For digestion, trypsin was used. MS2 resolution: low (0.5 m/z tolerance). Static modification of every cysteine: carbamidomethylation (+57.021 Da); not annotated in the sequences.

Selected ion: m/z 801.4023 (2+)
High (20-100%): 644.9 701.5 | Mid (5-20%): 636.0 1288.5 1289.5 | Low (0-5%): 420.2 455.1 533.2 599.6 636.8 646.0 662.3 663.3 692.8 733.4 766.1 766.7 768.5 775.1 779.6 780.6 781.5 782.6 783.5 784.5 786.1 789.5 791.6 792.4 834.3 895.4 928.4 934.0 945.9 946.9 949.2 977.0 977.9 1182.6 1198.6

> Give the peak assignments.
y3: 420.2
y4: 533.2
y11^2: 644.9
y5: 662.3
y5 isotope: 663.3
y12^2: 701.5
p-18^2: 792.4
y7: 834.3
b11: 1182.6
y11: 1288.5
y11 isotope: 1289.5

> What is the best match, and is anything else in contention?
{"SLLPNQDTAELMNR": "99%"}

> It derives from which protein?
Beta-hexosaminidase bacterial type N-terminal domain-containing protein (A0A8W8HZ24), residues 905 to 918.

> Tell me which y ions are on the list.
y3, y4, y5, y7, y11 and y12.

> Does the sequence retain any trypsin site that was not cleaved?
Missed cleavages: none.